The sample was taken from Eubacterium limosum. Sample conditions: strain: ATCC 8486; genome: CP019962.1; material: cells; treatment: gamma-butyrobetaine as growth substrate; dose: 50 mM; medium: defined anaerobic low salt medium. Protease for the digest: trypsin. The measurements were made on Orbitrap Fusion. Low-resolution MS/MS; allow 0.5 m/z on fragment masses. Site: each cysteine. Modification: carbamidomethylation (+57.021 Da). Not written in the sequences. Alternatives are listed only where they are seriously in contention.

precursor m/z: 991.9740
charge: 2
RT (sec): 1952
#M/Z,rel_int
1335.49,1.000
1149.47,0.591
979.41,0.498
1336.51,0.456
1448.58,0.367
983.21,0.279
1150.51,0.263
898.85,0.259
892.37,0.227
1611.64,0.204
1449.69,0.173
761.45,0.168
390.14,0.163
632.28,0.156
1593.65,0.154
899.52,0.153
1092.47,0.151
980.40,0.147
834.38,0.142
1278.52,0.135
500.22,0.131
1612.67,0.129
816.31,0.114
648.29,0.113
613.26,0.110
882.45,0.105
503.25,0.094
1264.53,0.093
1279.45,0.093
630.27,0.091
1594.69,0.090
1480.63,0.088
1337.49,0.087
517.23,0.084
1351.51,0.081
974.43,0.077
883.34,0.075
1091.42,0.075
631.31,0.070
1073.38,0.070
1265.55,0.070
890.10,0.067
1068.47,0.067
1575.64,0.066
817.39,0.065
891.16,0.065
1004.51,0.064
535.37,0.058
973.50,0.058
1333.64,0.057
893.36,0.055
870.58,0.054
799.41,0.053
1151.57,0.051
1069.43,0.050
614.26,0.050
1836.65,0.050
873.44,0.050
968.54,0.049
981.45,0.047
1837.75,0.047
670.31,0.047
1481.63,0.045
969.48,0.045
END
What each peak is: y3 390.14; y4 503.25; y5 632.28; y6 761.45; y7 892.37; y8 979.41; y9 1092.47; y10 1149.47; y11 1278.52; y12 1335.49; y13 1448.58; y14 1611.64; y15(2+) 870.58; y16(2+) 898.85; b5 535.37; b6 648.29; b8 834.38; b10 1004.51; b11 1091.42; b13 1351.51; b14 1480.63; b15 1593.65; b17 1836.65; b5-H2O 517.23; b6-H2O 630.27; b8-H2O 816.31; b9-H2O 873.44; b11-H2O 1073.38; b13-H2O 1333.64; b15-H2O 1575.64; precursor-H2O(2+) 983.21; y7 iso1 893.36; y8 iso1 980.40; y10 iso1 1150.51; y11 iso1 1279.45; y12 iso1 1336.51; y13 iso1 1449.69; b14 iso1 1481.63; y14 iso1 1612.67; b17 iso1 1837.75
Suggested sequence: SVGQYLGEGLSMEEINEK
Confidence: 0.99
Modified residues: none; Molecular formula: C84H135N21O32S; Theoretical neutral mass: 1981.9303 Da; Error: +1.6 ppm; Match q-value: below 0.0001; Measured neutral mass: 1981.933 Da